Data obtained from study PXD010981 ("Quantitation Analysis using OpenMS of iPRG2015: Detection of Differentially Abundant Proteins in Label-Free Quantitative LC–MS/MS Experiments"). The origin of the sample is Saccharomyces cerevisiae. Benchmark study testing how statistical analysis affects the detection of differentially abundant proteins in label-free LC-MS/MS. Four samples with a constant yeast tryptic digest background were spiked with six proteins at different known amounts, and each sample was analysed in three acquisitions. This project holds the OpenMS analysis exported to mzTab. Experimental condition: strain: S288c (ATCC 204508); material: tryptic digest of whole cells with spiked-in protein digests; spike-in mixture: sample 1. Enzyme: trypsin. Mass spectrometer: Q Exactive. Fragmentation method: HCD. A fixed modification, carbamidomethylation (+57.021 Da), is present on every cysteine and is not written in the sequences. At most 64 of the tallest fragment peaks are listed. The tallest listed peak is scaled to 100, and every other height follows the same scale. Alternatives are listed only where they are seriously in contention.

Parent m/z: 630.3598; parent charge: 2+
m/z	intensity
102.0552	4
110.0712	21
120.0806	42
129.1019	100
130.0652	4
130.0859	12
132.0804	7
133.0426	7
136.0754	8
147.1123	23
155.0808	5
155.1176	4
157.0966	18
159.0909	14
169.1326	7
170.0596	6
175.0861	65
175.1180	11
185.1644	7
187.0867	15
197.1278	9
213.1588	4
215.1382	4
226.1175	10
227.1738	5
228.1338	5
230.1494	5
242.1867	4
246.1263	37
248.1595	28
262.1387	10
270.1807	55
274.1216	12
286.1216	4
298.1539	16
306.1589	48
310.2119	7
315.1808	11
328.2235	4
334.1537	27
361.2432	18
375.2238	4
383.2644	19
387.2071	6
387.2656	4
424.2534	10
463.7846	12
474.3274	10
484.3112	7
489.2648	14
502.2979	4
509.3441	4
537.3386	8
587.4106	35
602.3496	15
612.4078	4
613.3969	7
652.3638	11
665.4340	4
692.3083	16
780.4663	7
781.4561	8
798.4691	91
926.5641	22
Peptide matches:
  FWKPVLNLDK (0.99)
Monoisotopic mass: 1258.7074 Da
Mass error: -1.9 ppm
Intensity explained: 46%
Cleavages seen: 7 of 9
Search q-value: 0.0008
Protein match: Large ribosomal subunit protein uL15 (RPL28, P02406)
Taxon: Saccharomyces cerevisiae
Observed mass: 1258.705 Da
Order not shown by the fragments: F1-W2, P4-V5
Assigned peaks: 129.1019 is y1-18; 798.4691 is y7; 306.1589 is a2; 120.0806 is immonium F; 334.1537 is b2; 147.1123 is y1; 926.5641 is y8; 602.3496 is y5; 159.0909 is immonium W; 489.2648 is y4; 130.0859 is y1-17; 463.7846 is y8(2+); 652.3638 is int(PVLNLD); 424.2534 is int(PVLN); 262.1387 is y2; 537.3386 is int(PVLNL); 780.4663 is y7-18; 310.2119 is int(PVL); 375.2238 is y3